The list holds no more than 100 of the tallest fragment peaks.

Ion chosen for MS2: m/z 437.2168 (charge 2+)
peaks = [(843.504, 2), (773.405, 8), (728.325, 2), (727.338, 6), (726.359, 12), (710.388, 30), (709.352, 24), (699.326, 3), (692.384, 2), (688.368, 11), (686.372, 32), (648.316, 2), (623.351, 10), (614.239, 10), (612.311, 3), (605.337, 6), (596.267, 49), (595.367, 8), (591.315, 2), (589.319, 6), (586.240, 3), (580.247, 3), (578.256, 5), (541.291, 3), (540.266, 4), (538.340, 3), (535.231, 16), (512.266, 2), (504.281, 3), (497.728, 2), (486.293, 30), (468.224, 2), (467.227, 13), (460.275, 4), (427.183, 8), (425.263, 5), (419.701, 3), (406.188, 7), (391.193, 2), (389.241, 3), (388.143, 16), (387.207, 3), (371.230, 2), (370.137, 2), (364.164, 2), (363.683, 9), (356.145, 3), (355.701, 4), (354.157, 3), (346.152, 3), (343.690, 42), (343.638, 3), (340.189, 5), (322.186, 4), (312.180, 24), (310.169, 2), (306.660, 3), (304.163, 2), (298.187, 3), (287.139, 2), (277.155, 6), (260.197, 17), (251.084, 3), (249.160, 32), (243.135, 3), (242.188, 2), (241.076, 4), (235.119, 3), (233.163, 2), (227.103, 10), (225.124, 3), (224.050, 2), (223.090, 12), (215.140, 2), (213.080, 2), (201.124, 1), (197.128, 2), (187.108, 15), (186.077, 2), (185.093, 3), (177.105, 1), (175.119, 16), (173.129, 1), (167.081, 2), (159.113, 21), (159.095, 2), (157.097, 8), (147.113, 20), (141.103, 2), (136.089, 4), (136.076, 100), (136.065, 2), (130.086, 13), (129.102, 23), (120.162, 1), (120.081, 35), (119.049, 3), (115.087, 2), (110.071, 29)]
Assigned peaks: 147.113 y1, 260.197 y2, 389.241 y3, 486.293 y4, 623.351 y5, 312.180 y5(2+), 726.359 y6, 363.683 y6(2+), 251.084 b2, 388.143 b3, 614.239 b5, 364.164 b6(2+), 129.102 y1-H2O, 130.086 y1-NH3, 242.188 y2-H2O, 371.230 y3-H2O, 605.337 y5-H2O, 370.137 b3-H2O, 223.090 a2, 586.240 a5, 340.189 PEL internal, 110.071 imm(H), 120.081 imm(F)
Peptide call: FCHPELK (prob. 99%)
Monoisotopic mass: 872.4215 Da
Intensity explained: 32%
Backbone bonds with an ion: 6 of 6
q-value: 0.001
From protein: Collagen alpha-1(III) chain (Col3a1, P08121)
Species: Mus musculus
Observed mass: 872.419 Da

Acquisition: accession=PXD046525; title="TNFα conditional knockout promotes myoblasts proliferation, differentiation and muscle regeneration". Sample organism: Mus musculus. Experimental condition: material: primary myoblasts; genotype: floxed control (Tnf flox); time: 2 days differentiation; extract: nuclear protein fraction. Digestion enzyme: trypsin. The spectra come from Orbitrap Exploris 480, and fragmentation was by HCD.